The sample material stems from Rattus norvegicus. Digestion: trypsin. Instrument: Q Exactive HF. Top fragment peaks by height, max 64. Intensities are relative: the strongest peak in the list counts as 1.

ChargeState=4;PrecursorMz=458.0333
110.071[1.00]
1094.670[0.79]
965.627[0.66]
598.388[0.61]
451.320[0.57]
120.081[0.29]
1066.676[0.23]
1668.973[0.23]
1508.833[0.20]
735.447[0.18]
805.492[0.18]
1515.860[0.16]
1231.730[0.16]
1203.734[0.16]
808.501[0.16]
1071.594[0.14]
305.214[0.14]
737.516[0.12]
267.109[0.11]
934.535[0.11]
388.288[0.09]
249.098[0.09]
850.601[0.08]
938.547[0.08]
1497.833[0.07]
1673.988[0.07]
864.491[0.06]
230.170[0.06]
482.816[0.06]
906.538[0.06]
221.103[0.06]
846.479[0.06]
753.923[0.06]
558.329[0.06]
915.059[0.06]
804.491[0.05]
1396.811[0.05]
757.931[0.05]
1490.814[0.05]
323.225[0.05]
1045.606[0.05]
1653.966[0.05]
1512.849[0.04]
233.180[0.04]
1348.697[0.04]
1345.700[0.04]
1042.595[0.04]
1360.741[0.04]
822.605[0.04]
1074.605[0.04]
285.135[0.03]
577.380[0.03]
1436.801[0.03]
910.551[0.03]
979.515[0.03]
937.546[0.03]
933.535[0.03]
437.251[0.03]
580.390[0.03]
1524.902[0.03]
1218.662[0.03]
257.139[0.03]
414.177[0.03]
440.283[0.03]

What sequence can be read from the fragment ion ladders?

The 4+ precursor at m/z 458.0333 corresponds to a neutral mass of 1828.104 Da.

y-ion series, C-terminus onward, starting at 19.018 (water plus a proton):
y1 451.320: +432.302 = K(+304.21)
y2 598.388: +147.068 = F
y3 735.447: +137.059 = H
y4 864.491: +129.044 = E
y5 979.515: +115.024 = D
End of the y ladder to MH+: 849.60 = maybe K(+304.21) + L/I, after taking off the terminal +304.21; order not shown

Series: b; read from: N-terminus; start: a proton (1.007):
b1 737.516: +736.509 = K(+304.21) with the terminal +304.21
b2 850.601: +113.085 = L/I
b3 965.627: +115.026 = D
b4 1094.670: +129.043 = E
b5 1231.730: +137.060 = H
Step from the final b ion to the whole peptide (MH+ - H2O): 579.37 = maybe F + K(+304.21); order not shown

The matched peptide reads (+304.21)-K(+304.21)IDEHFK(+304.21) and has a calculated mass of 1828.103 Da. The ladders do not distinguish L from I.

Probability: 0.99
Fragment matches: 110.071 [imm. H], 1094.670 [b4], 965.627 [b3], 598.388 [y2], 451.320 [y1], 120.081 [imm. F], 1066.676 [a4], 735.447 [y3], 1231.730 [b5], 1203.734 [a5], 305.214 [intact tag], 737.516 [b1], 267.109 [internal-EH], 249.098 [internal-EH-H2O], 850.601 [b2], 864.491 [y4], 846.479 [y4-H2O], 915.059 [parent²⁺], 822.605 [a2], 285.135 [internal-HF], 979.515 [y5], 257.139 [internal-HF-CO], 414.177 [internal-EHF]